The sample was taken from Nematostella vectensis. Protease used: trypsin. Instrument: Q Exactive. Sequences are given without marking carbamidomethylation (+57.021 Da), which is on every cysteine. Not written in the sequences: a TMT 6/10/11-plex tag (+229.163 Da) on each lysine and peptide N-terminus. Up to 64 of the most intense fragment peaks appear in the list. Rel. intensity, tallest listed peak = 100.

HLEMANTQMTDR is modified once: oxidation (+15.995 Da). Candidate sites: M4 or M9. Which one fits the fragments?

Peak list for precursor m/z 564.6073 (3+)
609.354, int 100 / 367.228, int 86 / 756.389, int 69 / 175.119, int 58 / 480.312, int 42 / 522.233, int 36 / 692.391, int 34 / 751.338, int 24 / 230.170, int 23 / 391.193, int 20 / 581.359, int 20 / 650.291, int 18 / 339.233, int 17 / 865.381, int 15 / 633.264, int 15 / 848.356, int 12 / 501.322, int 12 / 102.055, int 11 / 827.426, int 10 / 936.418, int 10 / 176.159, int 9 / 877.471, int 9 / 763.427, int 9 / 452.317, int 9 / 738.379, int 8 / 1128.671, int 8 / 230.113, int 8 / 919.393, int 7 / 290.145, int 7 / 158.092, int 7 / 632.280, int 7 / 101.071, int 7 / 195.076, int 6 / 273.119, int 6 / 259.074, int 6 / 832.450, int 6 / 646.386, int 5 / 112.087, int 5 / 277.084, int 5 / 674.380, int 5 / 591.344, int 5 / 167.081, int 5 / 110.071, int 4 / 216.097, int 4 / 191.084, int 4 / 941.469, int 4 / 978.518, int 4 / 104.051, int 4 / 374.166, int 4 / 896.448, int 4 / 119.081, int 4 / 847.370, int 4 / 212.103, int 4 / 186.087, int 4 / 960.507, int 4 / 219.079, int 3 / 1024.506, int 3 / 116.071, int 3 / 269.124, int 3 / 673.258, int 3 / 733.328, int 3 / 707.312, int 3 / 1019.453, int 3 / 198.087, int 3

Site: M4. Peptide: HLEM(ox)ANTQMTDR. Putting the modification on M4 matches y4 at 522.233, y6 at 751.338 and b4 at 756.389; putting it on M9 does not.

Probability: 99%
Assigned peaks:
m/z 101.071: Q immonium
m/z 102.055: E immonium
m/z 104.051: M immonium
m/z 110.071: H immonium
m/z 112.087: R-NH3 immonium
m/z 158.092: y1-NH3
m/z 175.119: y1
m/z 186.087: AN internal
m/z 191.084: M(ox)A-CO internal
m/z 198.087: NT-H2O internal
m/z 212.103: TQ-H2O internal
m/z 216.097: NT internal
m/z 219.079: M(ox)A internal
m/z 230.113: TQ internal
m/z 230.170: intact tag
m/z 259.074: EM(ox)-H2O internal
m/z 273.119: y2-NH3
m/z 277.084: EM(ox) internal
m/z 290.145: y2
m/z 339.233: a1
m/z 367.228: b1
m/z 374.166: y3-NH3
m/z 391.193: y3
m/z 452.317: a2
m/z 480.312: b2
m/z 522.233: y4
m/z 581.359: a3
m/z 591.344: b3-H2O
m/z 609.354: b3
m/z 632.280: y5-H2O
m/z 633.264: y5-NH3
m/z 650.291: y5
m/z 692.391: b4-CH4SO
m/z 733.328: y6-H2O
m/z 738.379: b4-H2O
m/z 751.338: y6
m/z 756.389: b4
m/z 763.427: b5-CH4SO
m/z 827.426: b5
m/z 847.370: y7-H2O
m/z 848.356: y7-NH3
m/z 865.381: y7
m/z 877.471: b6-CH4SO
m/z 919.393: y8-NH3
m/z 936.418: y8
m/z 941.469: b6
m/z 978.518: b7-CH4SO
m/z 1019.453: y9-CH4SO
m/z 1024.506: b7-H2O